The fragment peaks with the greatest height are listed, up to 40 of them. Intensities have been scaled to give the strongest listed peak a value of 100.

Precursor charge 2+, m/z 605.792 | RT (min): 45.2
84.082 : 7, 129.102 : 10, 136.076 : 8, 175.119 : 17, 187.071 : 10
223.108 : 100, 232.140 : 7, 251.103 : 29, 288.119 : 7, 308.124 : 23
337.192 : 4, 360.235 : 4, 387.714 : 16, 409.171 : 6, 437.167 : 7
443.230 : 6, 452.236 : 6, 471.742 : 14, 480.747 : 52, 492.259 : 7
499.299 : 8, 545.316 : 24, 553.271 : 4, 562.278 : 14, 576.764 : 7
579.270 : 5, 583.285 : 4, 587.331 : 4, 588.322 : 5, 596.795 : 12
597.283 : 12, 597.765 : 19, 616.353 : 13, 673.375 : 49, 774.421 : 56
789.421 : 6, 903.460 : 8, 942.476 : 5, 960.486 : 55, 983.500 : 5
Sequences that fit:
  SYGETGAGQK(cam)R (leaning, 75%)
Observed mass: 1209.569 Da
Peak assignments: 175.119 = y1; 360.235 = y2; 545.316 = y4; 616.353 = y5; 673.375 = y6; 337.192 = y6^2; 774.421 = y7; 387.714 = y7^2; 903.460 = y8; 452.236 = y8^2; 960.486 = y9; 480.747 = y9^2; 562.278 = y10^2; 251.103 = b2; 308.124 = b3; 437.167 = b4; 443.230 = y8-18^2; 942.476 = y9-18; 471.742 = y9-18^2; 553.271 = y10-18^2; 223.108 = a2; 409.171 = a4; 596.795 = parent-18^2; 597.283 = parent-17^2; 187.071 = int. GE; 288.119 = int. GET; 136.076 = imm(Y)

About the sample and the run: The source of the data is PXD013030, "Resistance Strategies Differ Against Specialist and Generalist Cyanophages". Sample conditions: organism: Synechococcus; treatment: cyanophage infection. Protein digestion was performed with trypsin. Peptides were fragmented with HCD and the spectra were recorded on Q Exactive.